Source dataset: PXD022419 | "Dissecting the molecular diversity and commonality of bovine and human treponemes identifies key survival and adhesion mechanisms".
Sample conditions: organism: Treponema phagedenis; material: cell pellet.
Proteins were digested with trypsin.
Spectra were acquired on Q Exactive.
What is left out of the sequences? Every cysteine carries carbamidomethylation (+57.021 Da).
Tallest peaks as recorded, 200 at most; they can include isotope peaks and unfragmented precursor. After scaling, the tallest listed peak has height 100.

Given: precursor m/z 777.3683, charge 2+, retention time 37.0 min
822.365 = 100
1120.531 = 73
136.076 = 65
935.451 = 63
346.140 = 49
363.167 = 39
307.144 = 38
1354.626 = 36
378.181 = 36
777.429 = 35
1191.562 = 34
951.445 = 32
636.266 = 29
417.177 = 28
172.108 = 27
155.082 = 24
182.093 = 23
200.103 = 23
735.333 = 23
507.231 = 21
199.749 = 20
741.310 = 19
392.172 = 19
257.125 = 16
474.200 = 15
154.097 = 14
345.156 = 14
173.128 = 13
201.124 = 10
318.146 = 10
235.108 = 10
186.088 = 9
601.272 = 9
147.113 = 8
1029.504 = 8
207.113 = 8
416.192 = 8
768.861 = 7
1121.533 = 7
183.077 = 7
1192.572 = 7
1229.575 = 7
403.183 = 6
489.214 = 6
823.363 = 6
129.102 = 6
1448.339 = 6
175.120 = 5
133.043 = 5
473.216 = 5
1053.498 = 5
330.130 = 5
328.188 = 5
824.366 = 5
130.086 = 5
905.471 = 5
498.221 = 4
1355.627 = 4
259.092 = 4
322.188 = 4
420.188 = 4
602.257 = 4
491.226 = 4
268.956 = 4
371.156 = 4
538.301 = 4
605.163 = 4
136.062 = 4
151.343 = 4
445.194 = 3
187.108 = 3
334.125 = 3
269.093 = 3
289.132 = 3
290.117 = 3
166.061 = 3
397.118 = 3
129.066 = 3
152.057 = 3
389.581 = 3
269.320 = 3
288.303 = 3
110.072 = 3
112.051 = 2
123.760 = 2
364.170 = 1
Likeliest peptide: QAYAGQISVEEACK (confident)
Mods: only the fixed ones; Formula: C65H104N18O24S; Precursor error: +1.9 ppm; Source protein: ABC transporter, solute-binding protein (FUT82_11165, A0A0B7GQD9); Position in protein: 414-427; Order not fixed by the main ion series: Q1-A2
Ion assignments: 129.066: int AG, 129.102: y1-18, 130.086: y1-17, 133.043: immonium C(cam), 136.076: immonium Y, 147.113: y1, 172.108: a2, 173.128: int IS-28, 182.093: b2-18, 183.077: b2-17, 186.088: int GQ, 187.108: int SV, 200.103: b2, 201.124: int IS, 207.113: int AY-28, 235.108: int AY, 257.125: int AGQ, 259.092: int EE, 289.132: y2-18, 290.117: y2-17, 307.144: y2, 330.130: int EEA, 345.156: b3-18, 346.140: b3-17, 363.167: b3, 364.170: b3 isotope, 378.181: y3, 416.192: b4-18, 417.177: b4-17, 420.188: int YAGQ, 445.194: int SVEE, 473.216: b5-18, 474.200: b5-17, 489.214: y4-18, 491.226: b5, 601.272: b6-18, 602.257: b6-17, 636.266: y5, 735.333: y6, 768.861: parent-17^2+, 822.365: y7, 823.363: y7 isotope, 824.366: y7 2nd isotope, 935.451: y8, 1029.504: b10-18, 1120.531: y10, 1121.533: y10 isotope, 1191.562: y11, 1192.572: y11 isotope, 1229.575: b12-18, 1354.626: y12, 1355.627: y12 isotope